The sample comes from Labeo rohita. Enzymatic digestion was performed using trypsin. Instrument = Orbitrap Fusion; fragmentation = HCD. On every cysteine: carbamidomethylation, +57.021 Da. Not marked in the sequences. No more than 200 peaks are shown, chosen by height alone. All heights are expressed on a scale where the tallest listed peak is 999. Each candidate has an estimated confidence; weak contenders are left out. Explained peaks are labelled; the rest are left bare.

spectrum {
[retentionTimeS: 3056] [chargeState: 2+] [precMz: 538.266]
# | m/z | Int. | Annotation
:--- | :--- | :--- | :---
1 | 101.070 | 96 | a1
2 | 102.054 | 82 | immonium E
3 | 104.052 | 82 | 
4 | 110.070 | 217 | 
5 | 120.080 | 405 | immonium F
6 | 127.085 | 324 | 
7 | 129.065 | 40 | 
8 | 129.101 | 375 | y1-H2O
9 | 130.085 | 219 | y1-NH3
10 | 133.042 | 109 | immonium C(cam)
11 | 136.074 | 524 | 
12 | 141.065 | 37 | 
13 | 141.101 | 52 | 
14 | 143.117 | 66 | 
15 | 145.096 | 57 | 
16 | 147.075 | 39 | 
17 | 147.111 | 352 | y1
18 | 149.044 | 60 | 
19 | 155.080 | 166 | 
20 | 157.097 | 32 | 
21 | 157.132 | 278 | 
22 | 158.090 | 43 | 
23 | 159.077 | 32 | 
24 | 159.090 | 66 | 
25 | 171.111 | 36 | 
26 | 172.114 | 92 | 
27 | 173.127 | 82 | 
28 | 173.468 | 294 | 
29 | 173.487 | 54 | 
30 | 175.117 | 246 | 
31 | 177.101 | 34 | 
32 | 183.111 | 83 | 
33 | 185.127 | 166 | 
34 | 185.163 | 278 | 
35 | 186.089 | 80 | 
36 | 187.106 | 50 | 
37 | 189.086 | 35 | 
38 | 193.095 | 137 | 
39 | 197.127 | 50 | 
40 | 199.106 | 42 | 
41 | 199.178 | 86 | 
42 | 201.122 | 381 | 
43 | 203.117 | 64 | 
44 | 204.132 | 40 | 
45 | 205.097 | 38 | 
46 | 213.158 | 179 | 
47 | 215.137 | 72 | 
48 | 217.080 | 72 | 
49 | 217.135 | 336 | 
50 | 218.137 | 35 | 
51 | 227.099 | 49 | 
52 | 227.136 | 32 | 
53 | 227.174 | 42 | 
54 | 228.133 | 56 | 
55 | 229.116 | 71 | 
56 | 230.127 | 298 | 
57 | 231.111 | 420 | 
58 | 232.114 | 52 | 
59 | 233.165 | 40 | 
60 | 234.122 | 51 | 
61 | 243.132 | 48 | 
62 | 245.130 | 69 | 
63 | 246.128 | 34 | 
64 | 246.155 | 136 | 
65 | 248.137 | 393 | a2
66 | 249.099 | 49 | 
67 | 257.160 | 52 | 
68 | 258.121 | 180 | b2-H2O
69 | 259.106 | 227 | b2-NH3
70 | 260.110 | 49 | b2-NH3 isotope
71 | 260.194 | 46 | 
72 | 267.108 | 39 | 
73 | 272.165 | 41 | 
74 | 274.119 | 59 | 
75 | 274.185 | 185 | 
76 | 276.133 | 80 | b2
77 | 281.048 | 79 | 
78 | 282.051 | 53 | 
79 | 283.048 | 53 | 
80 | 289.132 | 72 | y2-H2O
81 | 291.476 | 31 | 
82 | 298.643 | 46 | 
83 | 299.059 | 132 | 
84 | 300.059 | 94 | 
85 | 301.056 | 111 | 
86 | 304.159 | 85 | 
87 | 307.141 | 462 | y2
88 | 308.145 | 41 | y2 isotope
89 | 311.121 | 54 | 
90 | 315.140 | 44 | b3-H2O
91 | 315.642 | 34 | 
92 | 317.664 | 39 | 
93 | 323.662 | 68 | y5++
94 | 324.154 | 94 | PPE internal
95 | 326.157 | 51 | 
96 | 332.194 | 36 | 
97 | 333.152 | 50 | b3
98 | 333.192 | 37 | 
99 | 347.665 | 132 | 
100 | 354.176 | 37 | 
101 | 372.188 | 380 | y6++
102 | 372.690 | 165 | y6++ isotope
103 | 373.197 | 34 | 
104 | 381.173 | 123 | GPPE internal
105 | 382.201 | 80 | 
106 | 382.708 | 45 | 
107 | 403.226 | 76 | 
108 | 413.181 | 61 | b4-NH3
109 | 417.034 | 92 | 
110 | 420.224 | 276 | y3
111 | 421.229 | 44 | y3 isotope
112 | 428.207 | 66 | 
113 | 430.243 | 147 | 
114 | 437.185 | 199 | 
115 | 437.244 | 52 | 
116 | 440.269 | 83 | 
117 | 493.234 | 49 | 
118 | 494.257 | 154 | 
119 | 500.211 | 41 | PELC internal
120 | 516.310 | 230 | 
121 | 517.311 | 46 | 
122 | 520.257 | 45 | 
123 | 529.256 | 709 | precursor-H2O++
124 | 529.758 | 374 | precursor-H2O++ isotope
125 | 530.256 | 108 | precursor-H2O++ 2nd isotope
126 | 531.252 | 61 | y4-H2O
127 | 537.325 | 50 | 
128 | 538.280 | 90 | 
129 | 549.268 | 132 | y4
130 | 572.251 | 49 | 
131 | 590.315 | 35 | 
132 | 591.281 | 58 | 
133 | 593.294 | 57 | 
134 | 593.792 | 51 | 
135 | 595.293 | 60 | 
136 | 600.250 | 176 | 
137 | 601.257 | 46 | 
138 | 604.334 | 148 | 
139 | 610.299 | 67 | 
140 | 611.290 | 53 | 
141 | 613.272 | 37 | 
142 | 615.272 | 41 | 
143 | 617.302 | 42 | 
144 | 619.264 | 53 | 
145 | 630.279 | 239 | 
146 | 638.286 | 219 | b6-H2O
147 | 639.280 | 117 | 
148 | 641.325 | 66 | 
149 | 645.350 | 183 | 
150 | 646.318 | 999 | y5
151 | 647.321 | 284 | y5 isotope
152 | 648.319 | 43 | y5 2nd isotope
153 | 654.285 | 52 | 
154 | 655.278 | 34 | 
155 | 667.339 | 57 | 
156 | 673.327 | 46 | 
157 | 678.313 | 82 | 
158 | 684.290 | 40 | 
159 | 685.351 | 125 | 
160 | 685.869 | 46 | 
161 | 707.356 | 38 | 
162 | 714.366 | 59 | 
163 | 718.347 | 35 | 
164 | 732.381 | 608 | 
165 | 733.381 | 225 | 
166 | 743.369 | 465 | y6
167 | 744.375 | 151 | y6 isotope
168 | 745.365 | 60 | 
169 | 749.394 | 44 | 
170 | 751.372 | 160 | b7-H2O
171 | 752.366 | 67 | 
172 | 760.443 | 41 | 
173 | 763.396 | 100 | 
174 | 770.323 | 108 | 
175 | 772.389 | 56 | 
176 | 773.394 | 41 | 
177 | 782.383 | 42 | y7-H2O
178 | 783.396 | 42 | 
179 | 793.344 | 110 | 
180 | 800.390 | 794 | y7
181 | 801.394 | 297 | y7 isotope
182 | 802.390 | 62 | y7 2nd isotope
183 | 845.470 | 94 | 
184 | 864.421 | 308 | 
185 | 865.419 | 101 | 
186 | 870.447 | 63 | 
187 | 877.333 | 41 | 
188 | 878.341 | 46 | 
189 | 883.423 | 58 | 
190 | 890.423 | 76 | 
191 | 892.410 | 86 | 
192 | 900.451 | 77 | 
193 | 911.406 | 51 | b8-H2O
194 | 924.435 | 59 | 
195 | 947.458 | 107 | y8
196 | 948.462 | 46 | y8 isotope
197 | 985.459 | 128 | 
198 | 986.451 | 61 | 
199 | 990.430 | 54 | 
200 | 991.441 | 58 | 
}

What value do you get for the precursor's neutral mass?
First m/z − 1.00728, then × 2: 1074.517 Da.

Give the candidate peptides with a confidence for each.
QFGPPELCK (prob. 99%)

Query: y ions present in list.
y1, y2, y3, y4, y5, y6, y7 and y8.

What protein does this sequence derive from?
Lysosome-associated membrane glyco 1-like protein (ROHU_024028, A0A498MJC7), residues 291 to 299.